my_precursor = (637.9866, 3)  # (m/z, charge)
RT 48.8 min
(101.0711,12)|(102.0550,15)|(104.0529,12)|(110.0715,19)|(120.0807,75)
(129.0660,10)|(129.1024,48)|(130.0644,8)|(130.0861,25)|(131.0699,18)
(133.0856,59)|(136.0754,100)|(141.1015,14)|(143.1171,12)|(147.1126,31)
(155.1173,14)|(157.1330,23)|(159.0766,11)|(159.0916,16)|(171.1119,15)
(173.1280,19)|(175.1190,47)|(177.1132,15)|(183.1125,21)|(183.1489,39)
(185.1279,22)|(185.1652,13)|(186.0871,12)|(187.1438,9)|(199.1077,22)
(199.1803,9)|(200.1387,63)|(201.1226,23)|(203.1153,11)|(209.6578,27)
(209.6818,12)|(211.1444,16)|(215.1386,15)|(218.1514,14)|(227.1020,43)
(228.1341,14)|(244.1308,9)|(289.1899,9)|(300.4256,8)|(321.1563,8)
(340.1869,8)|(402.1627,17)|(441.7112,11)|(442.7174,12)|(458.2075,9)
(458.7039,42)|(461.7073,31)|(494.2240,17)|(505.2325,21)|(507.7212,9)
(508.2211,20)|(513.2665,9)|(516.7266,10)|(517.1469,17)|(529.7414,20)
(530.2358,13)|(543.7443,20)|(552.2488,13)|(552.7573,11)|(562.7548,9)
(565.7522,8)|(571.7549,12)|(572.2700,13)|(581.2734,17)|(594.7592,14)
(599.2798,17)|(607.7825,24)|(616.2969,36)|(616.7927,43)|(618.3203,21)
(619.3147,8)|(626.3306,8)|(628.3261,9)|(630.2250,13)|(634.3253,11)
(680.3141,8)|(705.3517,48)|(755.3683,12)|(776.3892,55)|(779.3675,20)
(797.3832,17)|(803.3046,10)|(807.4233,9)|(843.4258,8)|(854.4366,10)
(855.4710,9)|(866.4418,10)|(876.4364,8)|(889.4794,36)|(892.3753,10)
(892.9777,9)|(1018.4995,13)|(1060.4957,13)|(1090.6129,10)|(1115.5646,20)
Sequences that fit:
- QVTGTFYPELASLNTDR, probability 99%
Modifications: none
Chemical formula: C84H130N22O29
Calculated mass: 1910.9374 Da
Precursor error: +0.3 ppm
Share of listed intensity explained: 31%
Bonds covered: 9 of 16
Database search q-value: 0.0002
Fragment ions:
m/z 101.0711: a1
m/z 102.0550: imm E
m/z 120.0807: imm F
m/z 136.0754: imm Y
m/z 175.1190: y1
m/z 200.1387: a2
m/z 228.1341: b2
m/z 340.1869: int(PEL)
m/z 505.2325: y4
m/z 618.3203: y5
m/z 634.3253: b6
m/z 705.3517: y6
m/z 755.3683: y13-NH3++
m/z 776.3892: y7
m/z 779.3675: b7-H2O
m/z 797.3832: b7
m/z 889.4794: y8
m/z 1115.5646: y10

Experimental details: The digestion used trypsin. The mass spectrometer used for acquisition was Q Exactive HF.